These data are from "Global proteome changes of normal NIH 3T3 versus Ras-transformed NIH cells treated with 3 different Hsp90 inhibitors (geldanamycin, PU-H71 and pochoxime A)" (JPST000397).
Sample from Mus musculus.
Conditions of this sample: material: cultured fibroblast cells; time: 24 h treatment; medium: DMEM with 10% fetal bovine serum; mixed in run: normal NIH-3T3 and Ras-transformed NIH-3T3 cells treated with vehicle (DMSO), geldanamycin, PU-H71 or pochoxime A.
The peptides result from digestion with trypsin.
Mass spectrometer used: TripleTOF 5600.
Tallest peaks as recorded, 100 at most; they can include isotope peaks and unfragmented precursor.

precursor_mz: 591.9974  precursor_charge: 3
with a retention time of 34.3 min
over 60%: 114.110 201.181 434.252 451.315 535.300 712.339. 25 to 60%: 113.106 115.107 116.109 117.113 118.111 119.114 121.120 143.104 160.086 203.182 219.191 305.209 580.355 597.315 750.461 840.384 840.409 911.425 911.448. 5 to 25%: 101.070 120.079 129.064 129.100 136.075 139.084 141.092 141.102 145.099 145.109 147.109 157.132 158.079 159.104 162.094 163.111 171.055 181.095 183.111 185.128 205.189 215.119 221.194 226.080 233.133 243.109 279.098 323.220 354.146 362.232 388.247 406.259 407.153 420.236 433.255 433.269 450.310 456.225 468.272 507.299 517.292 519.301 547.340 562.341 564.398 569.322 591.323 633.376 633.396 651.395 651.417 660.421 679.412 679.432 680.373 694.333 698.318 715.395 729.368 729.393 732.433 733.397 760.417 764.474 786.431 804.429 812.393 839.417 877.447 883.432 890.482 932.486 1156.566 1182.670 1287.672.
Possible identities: {"[+304.2054]-EYDQALADLK[+304.2054]": "firm"}
Molecular formula: C65[13C]14H128N18[15N]2O25
Calculated monoisotopic mass: 1772.9770 Da
Precursor error: -3.7 ppm
Matched intensity: 44%
Bonds covered: 9 of 9
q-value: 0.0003
From protein: Peptidyl-prolyl cis-trans isomerase D (Ppid, Q9CR16)
Position in protein: 322-331
Organism: Mus musculus
Measured neutral mass: 1772.970 Da
Order not shown by the fragments: none
Annotated peaks:
m/z 451.315: y1
m/z 564.398: y2
m/z 679.432: y3
m/z 750.461: y4
m/z 434.252: b1
m/z 597.315: b2
m/z 712.339: b3
m/z 840.409: b4
m/z 911.448: b5
m/z 694.333: b3-H2O
m/z 406.259: a1
m/z 569.322: a2
m/z 407.153: YDQ internal
m/z 101.070: imm. Q
m/z 136.075: imm. Y
m/z 305.209: whole tag
m/z 113.106: reporter ion
m/z 114.110: reporter ion
m/z 115.107: reporter ion
m/z 116.109: reporter ion
m/z 117.113: reporter ion
m/z 118.111: reporter ion
m/z 119.114: reporter ion
m/z 121.120: reporter ion
Another precursor seems to contribute: [+304.2054]-TEPTAQQNLALQLAEK[+304.2054] (4+), giving b2 535.300, y2 580.355, y3 651.395, b4 733.397, y4 764.474, b9 1287.672